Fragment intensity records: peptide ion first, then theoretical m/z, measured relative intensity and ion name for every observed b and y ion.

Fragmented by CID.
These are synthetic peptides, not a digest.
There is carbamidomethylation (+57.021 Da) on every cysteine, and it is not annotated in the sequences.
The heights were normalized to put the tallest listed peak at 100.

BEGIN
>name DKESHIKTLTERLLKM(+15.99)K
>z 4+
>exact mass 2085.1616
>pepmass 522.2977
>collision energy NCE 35
| Ion m/z | rel_int | Ion |
| :--- | :--- | :--- |
| 147.113 | 1 | y1 |
| 147.578 | 1 | y2++ |
| 179.114 | 1 | y4+++ |
| 187.090 | 4 | b3++ |
| 216.809 | 1 | y5+++ |
| 237.454 | 1 | b6+++ |
| 244.129 | 9 | b2 |
| 268.167 | 2 | y4++ |
| 280.152 | 2 | b7+++ |
| 294.148 | 6 | y2 |
| 299.135 | 5 | b5++ |
| 345.539 | 3 | y8+++ |
| 355.677 | 7 | b6++ |
| 373.172 | 10 | b3 |
| 383.234 | 2 | y9+++ |
| 385.212 | 1 | b10+++ |
| 402.760 | 7 | y6++ |
| 416.916 | 3 | y10+++ |
| 419.725 | 15 | b7++ |
| 422.243 | 7 | y3 |
| 428.226 | 2 | b11+++ |
| 459.615 | 11 | y11+++ |
| 460.204 | 11 | b4 |
| 467.281 | 7 | y7++ |
| 470.248 | 12 | b8++ |
| 480.260 | 15 | b12+++ |
| 497.309 | 62 | y12+++ |
| 517.805 | 1 | y8++ |
| 517.954 | 1 | b13+++ |
| 526.790 | 2 | b9++ |
| 535.327 | 1 | y4 |
| 542.996 | 19 | y13+++ |
| 555.649 | 5 | b14+++ |
| 572.006 | 50 | y14+++ |
| 574.347 | 14 | y9++ |
| 577.314 | 9 | b10++ |
| 597.263 | 43 | b5 |
| 598.348 | 18 | b15+++ |
| 615.021 | 100 | y15+++ |
| 624.871 | 63 | y10++ |
| 641.836 | 13 | b11++ |
| 647.359 | 28 | b16+++ |
| 648.411 | 23 | y5 |
| 688.918 | 46 | y11++ |
| 710.347 | 21 | b6 |
| 719.886 | 8 | b12++ |
| 745.460 | 12 | y12++ |
| 776.428 | 4 | b13++ |
| 804.512 | 1 | y6 |
| 832.970 | 5 | b14++ |
| 838.442 | 2 | b7 |
| 897.018 | 21 | b15++ |
| 922.027 | 1 | y15++ |
| 933.555 | 1 | y7 |
| 939.489 | 1 | b8 |
| 970.535 | 1 | b16++ |
| 1034.603 | 1 | y8 |
| 1147.687 | 1 | y9 |
| 1153.621 | 1 | b10 |
| 1282.664 | 1 | b11 |
| 1376.829 | 1 | y11 |
| 1438.765 | 1 | b12 |
END

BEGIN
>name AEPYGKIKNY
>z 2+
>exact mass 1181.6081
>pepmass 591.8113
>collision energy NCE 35
| Ion m/z | rel_int | Ion |
| :--- | :--- | :--- |
| 182.081 | 1 | y1 |
| 201.087 | 2 | b2 |
| 296.124 | 2 | y2 |
| 298.140 | 1 | b3 |
| 323.663 | 1 | b6++ |
| 333.203 | 1 | y5++ |
| 361.713 | 1 | y6++ |
| 380.205 | 1 | b7++ |
| 424.219 | 1 | y3 |
| 443.245 | 1 | y7++ |
| 444.253 | 1 | b8++ |
| 461.203 | 1 | b4 |
| 491.771 | 100 | y8++ |
| 501.274 | 4 | b9++ |
| 518.225 | 1 | b5 |
| 537.303 | 1 | y4 |
| 556.293 | 1 | y9++ |
| 646.320 | 1 | b6 |
| 665.398 | 1 | y5 |
| 722.420 | 5 | y6 |
| 759.404 | 2 | b7 |
| 885.483 | 2 | y7 |
| 887.499 | 3 | b8 |
| 982.536 | 9 | y8 |
| 1001.541 | 1 | b9 |
END

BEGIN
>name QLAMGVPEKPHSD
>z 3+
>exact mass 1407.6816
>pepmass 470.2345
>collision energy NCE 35
| Ion m/z | rel_int | Ion |
| :--- | :--- | :--- |
| 134.045 | 1 | y1 |
| 179.572 | 1 | y3++ |
| 221.077 | 3 | y2 |
| 228.098 | 1 | y4++ |
| 242.150 | 2 | b2 |
| 292.145 | 2 | y5++ |
| 313.187 | 2 | b3 |
| 358.136 | 1 | y3 |
| 405.193 | 100 | y7++ |
| 444.228 | 2 | b4 |
| 454.727 | 4 | y8++ |
| 455.188 | 7 | y4 |
| 483.238 | 77 | y9++ |
| 501.249 | 1 | b5 |
| 526.284 | 1 | b10++ |
| 548.758 | 26 | y10++ |
| 583.283 | 12 | y5 |
| 584.277 | 38 | y11++ |
| 594.813 | 2 | b11++ |
| 600.317 | 2 | b6 |
| 638.329 | 1 | b12++ |
| 640.819 | 2 | y12++ |
| 697.370 | 6 | b7 |
| 712.326 | 2 | y6 |
| 809.379 | 14 | y7 |
| 826.413 | 1 | b8 |
| 965.469 | 1 | y9 |
END

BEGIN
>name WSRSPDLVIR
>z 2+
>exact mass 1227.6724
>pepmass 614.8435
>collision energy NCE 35
| Ion m/z | rel_int | Ion |
| :--- | :--- | :--- |
| 175.119 | 2 | y1 |
| 274.119 | 1 | b2 |
| 288.203 | 1 | y2 |
| 308.195 | 1 | y5++ |
| 356.721 | 1 | y6++ |
| 365.169 | 1 | b6++ |
| 387.271 | 3 | y3 |
| 400.237 | 1 | y7++ |
| 421.711 | 1 | b7++ |
| 430.220 | 9 | b3 |
| 471.246 | 2 | b8++ |
| 478.288 | 4 | y8++ |
| 500.355 | 100 | y4 |
| 517.252 | 4 | b4 |
| 521.804 | 2 | y9++ |
| 527.788 | 1 | b9++ |
| 615.382 | 1 | y5 |
| 712.435 | 16 | y6 |
| 729.331 | 85 | b6 |
| 799.467 | 19 | y7 |
| 842.416 | 5 | b7 |
| 941.484 | 14 | b8 |
| 955.568 | 1 | y8 |
| 1054.568 | 17 | b9 |
END

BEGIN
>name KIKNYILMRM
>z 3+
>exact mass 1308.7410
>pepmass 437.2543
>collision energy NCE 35
| Ion m/z | rel_int | Ion |
| :--- | :--- | :--- |
| 150.058 | 1 | y1 |
| 219.104 | 1 | y3++ |
| 242.186 | 3 | b2 |
| 275.646 | 6 | y4++ |
| 306.159 | 11 | y2 |
| 324.197 | 3 | b5++ |
| 332.188 | 2 | y5++ |
| 370.281 | 1 | b3 |
| 380.739 | 36 | b6++ |
| 413.719 | 2 | y6++ |
| 437.200 | 1 | y3 |
| 437.281 | 1 | b7++ |
| 470.741 | 1 | y7++ |
| 484.324 | 1 | b4 |
| 534.788 | 2 | y8++ |
| 550.284 | 100 | y4 |
| 580.852 | 3 | b9++ |
| 591.330 | 9 | y9++ |
| 647.388 | 4 | b5 |
| 663.368 | 5 | y5 |
| 760.472 | 4 | b6 |
| 826.431 | 1 | y6 |
| 873.556 | 1 | b7 |
| 940.474 | 1 | y7 |
END

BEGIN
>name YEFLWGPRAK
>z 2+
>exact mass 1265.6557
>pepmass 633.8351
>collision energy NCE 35
| Ion m/z | rel_int | Ion |
| :--- | :--- | :--- |
| 218.150 | 1 | y2 |
| 293.113 | 33 | b2 |
| 357.706 | 5 | y6++ |
| 374.251 | 1 | y3 |
| 414.248 | 3 | y7++ |
| 440.182 | 42 | b3 |
| 471.304 | 20 | y4 |
| 487.782 | 68 | y8++ |
| 525.264 | 11 | b8++ |
| 528.325 | 100 | y5 |
| 552.303 | 11 | y9++ |
| 553.266 | 13 | b4 |
| 560.782 | 3 | b9++ |
| 714.405 | 96 | y6 |
| 739.345 | 13 | b5 |
| 796.366 | 6 | b6 |
| 827.489 | 28 | y7 |
| 893.419 | 1 | b7 |
| 974.557 | 30 | y8 |
| 1049.520 | 4 | b8 |
| 1103.600 | 2 | y9 |
| 1120.557 | 8 | b9 |
END

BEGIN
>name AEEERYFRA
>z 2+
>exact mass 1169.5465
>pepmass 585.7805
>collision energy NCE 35
| Ion m/z | rel_int | Ion |
| :--- | :--- | :--- |
| 201.087 | 2 | b2 |
| 246.156 | 1 | y2 |
| 308.140 | 1 | b5++ |
| 330.130 | 1 | b3 |
| 356.698 | 13 | y5++ |
| 393.224 | 3 | y3 |
| 421.219 | 29 | y6++ |
| 459.172 | 1 | b4 |
| 463.206 | 1 | b7++ |
| 485.741 | 29 | y7++ |
| 541.257 | 11 | b8++ |
| 550.262 | 100 | y8++ |
| 556.288 | 10 | y4 |
| 615.273 | 2 | b5 |
| 712.389 | 1 | y5 |
| 778.337 | 2 | b6 |
| 841.432 | 1 | y6 |
| 925.405 | 4 | b7 |
| 970.474 | 1 | y7 |
END

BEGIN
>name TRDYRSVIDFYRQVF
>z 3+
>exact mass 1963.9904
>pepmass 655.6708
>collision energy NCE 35
| Ion m/z | rel_int | Ion |
| :--- | :--- | :--- |
| 187.095 | 1 | b3++ |
| 258.156 | 2 | b2 |
| 265.155 | 2 | y2 |
| 275.161 | 1 | y4++ |
| 346.677 | 4 | b5++ |
| 373.183 | 31 | b3 |
| 390.193 | 2 | b6++ |
| 393.213 | 1 | y3 |
| 430.227 | 1 | y6++ |
| 439.728 | 3 | b7++ |
| 487.740 | 3 | y7++ |
| 496.270 | 7 | b8++ |
| 536.246 | 2 | b4 |
| 544.282 | 3 | y8++ |
| 549.314 | 4 | y4 |
| 553.783 | 90 | b9++ |
| 627.317 | 11 | b10++ |
| 637.332 | 15 | y10++ |
| 692.347 | 1 | b5 |
| 708.849 | 6 | b11++ |
| 712.378 | 6 | y5 |
| 715.383 | 3 | y11++ |
| 779.379 | 6 | b6 |
| 786.900 | 6 | b12++ |
| 796.915 | 100 | y12++ |
| 850.929 | 3 | b13++ |
| 854.428 | 12 | y13++ |
| 859.446 | 44 | y6 |
| 878.448 | 3 | b7 |
| 900.463 | 6 | b14++ |
| 932.479 | 1 | y14++ |
| 974.473 | 8 | y7 |
| 991.532 | 1 | b8 |
| 1087.557 | 3 | y8 |
| 1106.559 | 1 | b9 |
| 1186.625 | 1 | y9 |
| 1273.658 | 2 | y10 |
END

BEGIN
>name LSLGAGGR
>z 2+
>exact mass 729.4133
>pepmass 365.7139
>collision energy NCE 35
| Ion m/z | rel_int | Ion |
| :--- | :--- | :--- |
| 175.119 | 1 | y1 |
| 180.603 | 1 | y4++ |
| 201.123 | 44 | b2 |
| 209.114 | 1 | y5++ |
| 232.140 | 2 | y2 |
| 265.656 | 31 | y6++ |
| 289.162 | 24 | y3 |
| 309.172 | 3 | y7++ |
| 314.207 | 5 | b3 |
| 360.199 | 13 | y4 |
| 371.229 | 1 | b4 |
| 417.220 | 76 | y5 |
| 442.266 | 10 | b5 |
| 499.287 | 1 | b6 |
| 530.305 | 100 | y6 |
| 556.309 | 1 | b7 |
| 617.337 | 16 | y7 |
END

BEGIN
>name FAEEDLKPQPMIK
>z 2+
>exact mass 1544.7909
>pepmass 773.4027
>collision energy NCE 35
| Ion m/z | rel_int | Ion |
| :--- | :--- | :--- |
| 219.113 | 1 | b2 |
| 260.197 | 4 | y2 |
| 348.155 | 4 | b3 |
| 357.204 | 1 | y6++ |
| 391.237 | 2 | y3 |
| 417.206 | 1 | b7++ |
| 421.252 | 1 | y7++ |
| 465.732 | 1 | b8++ |
| 477.198 | 6 | b4 |
| 488.290 | 33 | y4 |
| 535.307 | 4 | y9++ |
| 578.288 | 2 | b10++ |
| 592.225 | 16 | b5 |
| 599.829 | 11 | y10++ |
| 616.349 | 3 | y5 |
| 643.808 | 3 | b11++ |
| 664.350 | 19 | y11++ |
| 699.869 | 10 | y12++ |
| 700.350 | 10 | b12++ |
| 705.309 | 22 | b6 |
| 713.401 | 100 | y6 |
| 833.404 | 9 | b7 |
| 841.496 | 26 | y7 |
| 930.457 | 4 | b8 |
| 954.581 | 29 | y8 |
| 1058.515 | 19 | b9 |
| 1069.607 | 14 | y9 |
| 1155.568 | 2 | b10 |
| 1198.650 | 5 | y10 |
| 1286.609 | 10 | b11 |
| 1327.693 | 4 | y11 |
| 1398.730 | 2 | y12 |
| 1399.693 | 12 | b12 |
END

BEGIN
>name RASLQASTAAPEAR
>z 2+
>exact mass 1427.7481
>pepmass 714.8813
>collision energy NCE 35
| Ion m/z | rel_int | Ion |
| :--- | :--- | :--- |
| 228.146 | 1 | b2 |
| 246.156 | 44 | y2 |
| 315.178 | 3 | b3 |
| 358.190 | 1 | y7++ |
| 375.199 | 1 | y3 |
| 408.222 | 1 | b8++ |
| 428.262 | 1 | b4 |
| 437.225 | 4 | y9++ |
| 472.251 | 8 | y4 |
| 479.259 | 1 | b10++ |
| 501.254 | 1 | y10++ |
| 543.289 | 5 | y5 |
| 556.320 | 4 | b5 |
| 592.307 | 1 | b12++ |
| 614.326 | 4 | y6 |
| 627.357 | 4 | b6 |
| 636.831 | 1 | y13++ |
| 802.405 | 7 | y8 |
| 815.437 | 3 | b8 |
| 873.442 | 8 | y9 |
| 886.474 | 12 | b9 |
| 957.511 | 52 | b10 |
| 1001.501 | 5 | y10 |
| 1054.564 | 2 | b11 |
| 1114.585 | 2 | y11 |
| 1183.607 | 100 | b12 |
| 1201.617 | 7 | y12 |
| 1254.644 | 16 | b13 |
| 1272.654 | 13 | y13 |
END